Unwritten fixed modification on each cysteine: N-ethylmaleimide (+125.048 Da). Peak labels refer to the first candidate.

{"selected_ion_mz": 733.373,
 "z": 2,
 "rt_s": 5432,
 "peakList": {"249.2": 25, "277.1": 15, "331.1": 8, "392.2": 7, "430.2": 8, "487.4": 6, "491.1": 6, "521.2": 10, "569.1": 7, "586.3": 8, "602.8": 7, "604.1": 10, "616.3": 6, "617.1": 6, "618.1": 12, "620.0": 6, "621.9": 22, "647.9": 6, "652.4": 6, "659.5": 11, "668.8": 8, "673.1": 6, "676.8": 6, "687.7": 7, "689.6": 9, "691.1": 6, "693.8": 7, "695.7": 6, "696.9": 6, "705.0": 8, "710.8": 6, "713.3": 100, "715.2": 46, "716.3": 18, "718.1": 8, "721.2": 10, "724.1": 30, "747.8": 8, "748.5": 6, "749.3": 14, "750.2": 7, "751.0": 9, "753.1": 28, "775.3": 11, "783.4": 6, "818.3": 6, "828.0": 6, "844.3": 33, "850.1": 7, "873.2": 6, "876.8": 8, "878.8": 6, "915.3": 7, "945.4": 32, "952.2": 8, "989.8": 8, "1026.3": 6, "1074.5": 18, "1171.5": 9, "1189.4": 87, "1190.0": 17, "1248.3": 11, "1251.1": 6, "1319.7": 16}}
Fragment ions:
331.1	y_3
430.2	y_4
616.3	y_5
713.3	y_6
844.3	y_7
945.4	y_8
1074.5	y_9
1189.4	y_10
277.1	b_2
392.2	b_3
521.2	b_4
621.9	b_5
753.1	b_6
850.1	b_7
1248.3	b_10
1319.7	b_11
1171.5	y_10-H2O
604.1	b_5-H2O
249.2	a_2
724.1	prec-H2O(2+)
Rank 1: YIDETMPWVLAK
Reliability: 99%
Modifications: none; Formula: C69H104N14O19S; Calculated mass: 1464.7323 Da; Order not shown by the fragments: Y1-I2

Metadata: Proteolysis was carried out with trypsin. Fragmentation was carried out by CID, with Orbitrap Fusion Lumos as the instrument. Fragment m/z values are accurate only to about 0.5.